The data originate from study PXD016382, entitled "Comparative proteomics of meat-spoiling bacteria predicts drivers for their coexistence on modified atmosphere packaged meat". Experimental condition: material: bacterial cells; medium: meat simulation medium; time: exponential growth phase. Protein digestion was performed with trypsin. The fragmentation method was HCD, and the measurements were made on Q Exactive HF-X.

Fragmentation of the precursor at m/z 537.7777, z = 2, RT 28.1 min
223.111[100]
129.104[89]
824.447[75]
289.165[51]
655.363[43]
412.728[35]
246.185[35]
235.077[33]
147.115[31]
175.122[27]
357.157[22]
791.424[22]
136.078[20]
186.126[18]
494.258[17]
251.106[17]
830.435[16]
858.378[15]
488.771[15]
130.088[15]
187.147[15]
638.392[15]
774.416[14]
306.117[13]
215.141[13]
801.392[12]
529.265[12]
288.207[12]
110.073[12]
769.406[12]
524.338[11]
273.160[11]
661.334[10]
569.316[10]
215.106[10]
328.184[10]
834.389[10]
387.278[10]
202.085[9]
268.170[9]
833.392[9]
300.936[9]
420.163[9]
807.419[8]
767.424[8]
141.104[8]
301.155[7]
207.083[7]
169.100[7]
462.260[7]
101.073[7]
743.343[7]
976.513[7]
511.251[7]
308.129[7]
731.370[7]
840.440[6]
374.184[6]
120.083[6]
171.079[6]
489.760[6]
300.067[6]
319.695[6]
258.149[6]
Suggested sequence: SYGENHVLR
P(correct): 99%
Next best: none close
Chemical formula: C46H71N15O15
Monoisotopic mass: 1073.5254 Da
Error: +14.4 ppm
Explained intensity: 34%
Backbone bonds with an ion: 8 of 8
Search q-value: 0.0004
Precursor neutral mass: 1073.541 Da
Residues whose order the peaks leave open: none
What each peak is:
- Imm-H, 110.07
- Imm-Y, 136.08
- y1, 175.12
- a2, 223.11
- b2, 251.11
- y2, 288.21
- b3, 308.13
- y5++, 319.70
- y3, 387.28
- y7++, 412.73
- y8++, 494.26
- y4, 524.34
- precursor-NH3++, 529.27
- y6, 767.42
- y7-NH3, 807.42
- y7, 824.45